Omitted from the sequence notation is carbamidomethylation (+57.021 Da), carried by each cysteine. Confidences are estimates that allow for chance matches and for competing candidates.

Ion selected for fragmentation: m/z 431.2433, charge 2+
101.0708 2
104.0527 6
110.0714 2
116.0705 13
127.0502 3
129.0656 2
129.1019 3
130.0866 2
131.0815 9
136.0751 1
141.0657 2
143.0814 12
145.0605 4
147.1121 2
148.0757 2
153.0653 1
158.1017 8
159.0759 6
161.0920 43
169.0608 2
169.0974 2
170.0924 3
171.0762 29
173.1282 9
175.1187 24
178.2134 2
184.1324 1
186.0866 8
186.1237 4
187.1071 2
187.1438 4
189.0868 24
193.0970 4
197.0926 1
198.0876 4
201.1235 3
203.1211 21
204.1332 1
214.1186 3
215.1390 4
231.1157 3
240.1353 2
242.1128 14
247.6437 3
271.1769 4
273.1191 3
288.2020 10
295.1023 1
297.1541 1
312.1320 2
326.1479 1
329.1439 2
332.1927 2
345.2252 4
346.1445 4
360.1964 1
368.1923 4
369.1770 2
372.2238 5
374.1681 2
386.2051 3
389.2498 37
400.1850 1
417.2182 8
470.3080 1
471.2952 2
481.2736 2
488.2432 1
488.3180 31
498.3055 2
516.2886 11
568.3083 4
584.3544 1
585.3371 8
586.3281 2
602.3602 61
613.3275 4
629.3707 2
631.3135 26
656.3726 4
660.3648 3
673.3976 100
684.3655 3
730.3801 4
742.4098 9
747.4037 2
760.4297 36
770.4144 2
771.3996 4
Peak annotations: y(1) at 175.1187, y(2) at 288.2020, y(3) at 389.2498, y(4) at 488.3180, y(5) at 602.3602, y(6) at 673.3976, y(7) at 760.4297, b(2) at 189.0868, b(4) at 374.1681, y(2)-NH3 at 271.1769, y(3)-NH3 at 372.2238, y(4)-H2O at 470.3080, y(4)-NH3 at 471.2952, y(5)-H2O at 584.3544, y(5)-NH3 at 585.3371, y(6)-NH3 at 656.3726, b(2)-H2O at 171.0762, b(3)-H2O at 242.1128, a(2) at 161.0920, internal SA-CO at 131.0815, internal SA-H2O at 141.0657, internal SA at 159.0759, internal VT-CO at 173.1282, internal AN at 186.0866, internal NV-CO at 186.1237, internal TI-CO at 187.1438, internal VT at 201.1235, internal NV at 214.1186, internal TI at 215.1390, internal SAN at 273.1191, internal ANVT at 386.2051
Best match: TSANVTIR, probability 99%
PTMs: none
Molecular formula: C35H64N12O13
Mass error: +0.5 ppm
Intensity explained: 68%
Backbone bonds with an ion: 7 of 7
Neutral mass: 860.472 Da

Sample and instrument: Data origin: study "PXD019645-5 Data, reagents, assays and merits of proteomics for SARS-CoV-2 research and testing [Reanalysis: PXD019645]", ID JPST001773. The proteins were cleaved with trypsin. MS used: Orbitrap Fusion Lumos.